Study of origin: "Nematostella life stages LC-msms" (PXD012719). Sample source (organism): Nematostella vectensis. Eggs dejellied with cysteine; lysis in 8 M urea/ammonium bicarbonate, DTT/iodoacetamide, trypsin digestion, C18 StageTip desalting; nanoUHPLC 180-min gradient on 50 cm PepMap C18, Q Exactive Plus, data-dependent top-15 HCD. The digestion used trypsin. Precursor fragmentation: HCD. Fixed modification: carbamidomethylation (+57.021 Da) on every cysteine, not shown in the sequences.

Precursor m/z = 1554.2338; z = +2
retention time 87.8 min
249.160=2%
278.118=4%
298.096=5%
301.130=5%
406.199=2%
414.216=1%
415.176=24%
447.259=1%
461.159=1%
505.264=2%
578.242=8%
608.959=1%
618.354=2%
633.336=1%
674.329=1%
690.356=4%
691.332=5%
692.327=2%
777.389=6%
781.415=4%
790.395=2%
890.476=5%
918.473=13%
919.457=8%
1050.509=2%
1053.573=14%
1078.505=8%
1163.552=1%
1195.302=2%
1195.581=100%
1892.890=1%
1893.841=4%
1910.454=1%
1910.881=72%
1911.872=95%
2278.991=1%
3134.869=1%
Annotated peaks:
249.160,a2
406.199,b3
505.264,b4
578.242,y4
618.354,b5
691.332,y5
781.415,b6
890.476,a7
918.473,b7
1050.509,a8
1078.505,b8
Peptide call: YIEVLYHCDTQVGCLYVFRLCENR (90%)
Modifications: only the fixed ones
Elemental formula: C137H207N37O40S3
Monoisotopic mass: 3106.4463 Da
Precursor mass error: +2.2 ppm
Bond coverage: 8 of 23
Organism: Nematostella vectensis
Residues whose order the peaks leave open: Y1-E3, D9-R19, C21-R24